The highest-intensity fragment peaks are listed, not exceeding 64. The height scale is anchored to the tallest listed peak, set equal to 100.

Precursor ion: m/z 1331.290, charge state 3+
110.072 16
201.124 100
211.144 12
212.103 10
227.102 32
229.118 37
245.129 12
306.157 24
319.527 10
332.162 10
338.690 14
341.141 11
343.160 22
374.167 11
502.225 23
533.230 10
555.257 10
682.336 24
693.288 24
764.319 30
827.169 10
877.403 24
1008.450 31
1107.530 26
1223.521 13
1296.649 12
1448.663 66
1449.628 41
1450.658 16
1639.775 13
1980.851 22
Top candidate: DINPEFQIGAMVSHVPIYPFSSNPEDVMLAEEEMR - good
Modified residues: none
Precursor neutral mass: 3990.848 Da
Stretches of unproven order: D1-I2, P4-Y18, P19-N23, P24-D26, M34-R35
Fragment matches:
y2: 306.157
y5: 693.288
y6: 764.319
y7: 877.403
y8: 1008.450
y9: 1107.530
y12: 1448.663
y17: 1980.851
b2: 229.118
b3: 343.160
a2: 201.124
internal PI: 211.144
internal NP: 212.103
internal PE: 227.102
internal PF: 245.129
internal PFS: 332.162
internal PEFQ: 502.225
internal PFSSN: 533.230
immonium H: 110.072

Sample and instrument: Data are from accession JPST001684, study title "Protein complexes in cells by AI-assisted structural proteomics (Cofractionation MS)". The biological material was derived from Bacillus subtilis subsp. subtilis str. 168. Cleavage enzyme: trypsin. The mass spectrometer used for acquisition was Q Exactive.